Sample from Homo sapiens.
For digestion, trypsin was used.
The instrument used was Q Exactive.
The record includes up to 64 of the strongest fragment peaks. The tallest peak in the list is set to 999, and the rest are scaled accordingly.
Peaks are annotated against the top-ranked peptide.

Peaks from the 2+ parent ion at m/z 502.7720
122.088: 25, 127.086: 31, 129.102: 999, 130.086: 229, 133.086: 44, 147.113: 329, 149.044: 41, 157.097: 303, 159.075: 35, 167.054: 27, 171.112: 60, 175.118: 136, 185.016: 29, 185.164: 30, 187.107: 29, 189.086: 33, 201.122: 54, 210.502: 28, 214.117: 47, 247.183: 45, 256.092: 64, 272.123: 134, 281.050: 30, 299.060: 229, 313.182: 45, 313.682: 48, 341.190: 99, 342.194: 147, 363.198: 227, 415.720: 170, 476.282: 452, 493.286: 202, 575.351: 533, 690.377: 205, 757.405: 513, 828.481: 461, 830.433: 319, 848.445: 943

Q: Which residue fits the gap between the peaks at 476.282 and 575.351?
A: Observed 99.069, residue mass 99.068, matched to valine (V).

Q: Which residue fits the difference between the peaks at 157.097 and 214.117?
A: The observed gap, 57.020, agrees with the residue mass of glycine (G), 57.021.

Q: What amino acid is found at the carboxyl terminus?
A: Residue: arginine (R).

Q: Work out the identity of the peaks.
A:
mz,ion
175.118,y_1 +R
363.198,y_3 +ST
476.282,y_4 +L
575.351,y_5 +V
690.377,y_6 +D
848.445,y_8 +GT
157.097,b_1 +(+43.01)-I
214.117,b_2 +G
415.720,y_8-H2O²⁺
129.102,a_1
159.075,int GT
189.086,int ST
201.122,int LS

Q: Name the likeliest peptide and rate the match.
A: (+43.01)-IGTDVLSTR
Posterior probability: 0.90

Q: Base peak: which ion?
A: What appears at m/z 129.102 is a_1, namely the first residue (I), charge 1+, minus CO.

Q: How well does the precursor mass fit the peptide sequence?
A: Using the theoretical m/z of 502.7722, one obtains an error of -0.4 ppm.

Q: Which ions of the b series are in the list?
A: b1 and b2.

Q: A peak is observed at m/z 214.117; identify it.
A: For m/z 214.117, the assignment is b_2: the first 2 residues (IG), charge 1+.